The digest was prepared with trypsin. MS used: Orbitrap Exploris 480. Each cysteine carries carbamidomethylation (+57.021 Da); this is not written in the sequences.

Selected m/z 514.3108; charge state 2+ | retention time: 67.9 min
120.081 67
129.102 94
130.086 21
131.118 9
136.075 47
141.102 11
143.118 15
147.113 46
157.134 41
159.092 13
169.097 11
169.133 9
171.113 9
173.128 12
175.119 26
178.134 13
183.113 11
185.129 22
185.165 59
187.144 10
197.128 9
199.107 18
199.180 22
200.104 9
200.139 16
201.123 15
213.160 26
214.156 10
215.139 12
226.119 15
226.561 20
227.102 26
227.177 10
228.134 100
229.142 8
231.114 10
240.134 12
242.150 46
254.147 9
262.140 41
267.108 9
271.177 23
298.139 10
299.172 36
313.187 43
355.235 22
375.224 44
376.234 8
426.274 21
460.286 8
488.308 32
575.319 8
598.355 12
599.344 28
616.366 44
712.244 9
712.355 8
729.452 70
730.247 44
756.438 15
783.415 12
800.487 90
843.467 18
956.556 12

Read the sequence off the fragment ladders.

At charge 2+, a precursor m/z of 514.3108 gives a neutral mass of 1026.607 Da.

The y ladder begins at 19.018 (water plus a proton) and is read from the C-terminus:
y1 147.113: +128.095 = K
y2 262.140: +115.027 = D
y3 375.224: +113.084 = L/I
y4 488.308: +113.084 = L/I
y5 616.366: +128.058 = Q
y6 729.452: +113.086 = L/I
y7 800.487: +71.035 = A
Final y -> MH+: 227.13 = a gap that could be A + R, or L/I + N, or Q + V

Series: b; read from: N-terminus; start: a proton (1.007):
b 228.134: +227.127 = a gap that could be A + R, or L/I + N, or Q + V
b 299.172: +71.038 = A

The steps fix [227.127 Da]ALQLLDK, where a mass stands for residues that they leave open. L stands for leucine or isoleucine, which have the same mass.

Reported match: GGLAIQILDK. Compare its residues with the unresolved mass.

The gap of 227.127 is GGL, calculated 227.127.
Calculated mass 1026.607 Da; observed 1026.607 Da.

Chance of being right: 99%
Fragment ions:
  129.102 y1-H2O
  130.086 y1-NH3
  147.113 y1
  200.139 a3
  228.134 b3
  242.150 internal GLA
  262.140 y2
  271.177 a4
  299.172 b4
  313.187 internal AIQ
  355.235 internal IQI
  375.224 y3
  426.274 internal LAIQ
  488.308 y4
  598.355 y5-H2O
  599.344 y5-NH3
  616.366 y5
  729.452 y6
  800.487 y7